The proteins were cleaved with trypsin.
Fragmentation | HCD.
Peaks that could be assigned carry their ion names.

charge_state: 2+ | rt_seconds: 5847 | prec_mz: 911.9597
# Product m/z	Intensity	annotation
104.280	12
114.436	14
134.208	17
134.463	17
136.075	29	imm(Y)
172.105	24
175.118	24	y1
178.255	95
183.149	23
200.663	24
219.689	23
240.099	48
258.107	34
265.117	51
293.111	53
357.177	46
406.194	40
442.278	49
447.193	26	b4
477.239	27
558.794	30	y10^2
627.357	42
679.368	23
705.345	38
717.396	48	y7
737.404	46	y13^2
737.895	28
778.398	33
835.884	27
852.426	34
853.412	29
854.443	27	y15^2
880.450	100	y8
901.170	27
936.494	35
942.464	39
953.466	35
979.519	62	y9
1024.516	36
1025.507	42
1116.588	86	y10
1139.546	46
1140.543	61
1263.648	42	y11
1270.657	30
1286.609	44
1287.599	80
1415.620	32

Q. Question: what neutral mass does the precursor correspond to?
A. The calculation (m/z − 1.00728) × 2 returns 1821.905 Da.

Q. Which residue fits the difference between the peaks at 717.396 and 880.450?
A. The residue mass of tyrosine (Y) is 163.063, which matches the gap of 163.054.

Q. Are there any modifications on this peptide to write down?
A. No, there is none to report.

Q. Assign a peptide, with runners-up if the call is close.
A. DSFPIFHVYPSSSLAR
Confidence in the match: 99%
Probably co-isolated: EYLEFDATFVESNTR/2 at m/z 910.92, with y4 477.24, y7 852.43, y8 953.47, y11 1286.61